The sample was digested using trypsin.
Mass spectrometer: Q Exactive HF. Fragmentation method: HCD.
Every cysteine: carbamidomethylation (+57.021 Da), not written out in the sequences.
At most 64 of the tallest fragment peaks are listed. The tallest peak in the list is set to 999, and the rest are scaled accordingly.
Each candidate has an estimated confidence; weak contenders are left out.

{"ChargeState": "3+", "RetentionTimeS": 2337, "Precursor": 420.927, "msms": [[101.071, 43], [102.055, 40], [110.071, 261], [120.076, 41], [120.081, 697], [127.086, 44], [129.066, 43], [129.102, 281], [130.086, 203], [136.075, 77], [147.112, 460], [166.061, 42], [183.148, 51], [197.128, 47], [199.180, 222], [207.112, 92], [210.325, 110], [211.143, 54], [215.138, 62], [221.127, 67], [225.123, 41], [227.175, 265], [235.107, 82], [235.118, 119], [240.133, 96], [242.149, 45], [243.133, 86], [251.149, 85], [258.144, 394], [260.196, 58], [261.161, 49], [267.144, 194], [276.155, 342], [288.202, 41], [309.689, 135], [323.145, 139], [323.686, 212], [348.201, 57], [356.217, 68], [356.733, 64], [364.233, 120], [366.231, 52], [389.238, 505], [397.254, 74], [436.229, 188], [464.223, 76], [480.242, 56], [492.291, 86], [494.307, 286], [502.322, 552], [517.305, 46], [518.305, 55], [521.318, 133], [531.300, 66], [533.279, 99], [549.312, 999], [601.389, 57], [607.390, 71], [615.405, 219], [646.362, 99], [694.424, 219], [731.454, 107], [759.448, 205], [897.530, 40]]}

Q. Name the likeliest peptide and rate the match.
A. LLHGAGPLLLEK
Confidence: 99%
Alternatives: none in contention

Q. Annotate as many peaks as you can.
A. 101.071 (GA-CO internal); 102.055 (imm. E); 110.071 (imm. H); 129.066 (GA internal); 129.102 (y1-H2O); 130.086 (y1-NH3); 147.112 (y1); 183.148 (PL-CO internal); 199.180 (a2); 211.143 (PL internal); 215.138 (LE-CO internal); 225.123 (LE-H2O internal); 227.175 (b2); 243.133 (LE internal); 251.149 (LH internal); 258.144 (y2-H2O); 276.155 (y2); 323.145 (HGAG internal); 323.686 (b7++); 356.217 (LLE internal); 356.733 (y6++); 364.233 (b3); 389.238 (y3); 492.291 (b5); 502.322 (y4); 521.318 (a6); 531.300 (b6-H2O); 549.312 (b6); 615.405 (y5); 646.362 (b7); 731.454 (a8); 759.448 (b8); 897.530 (y9)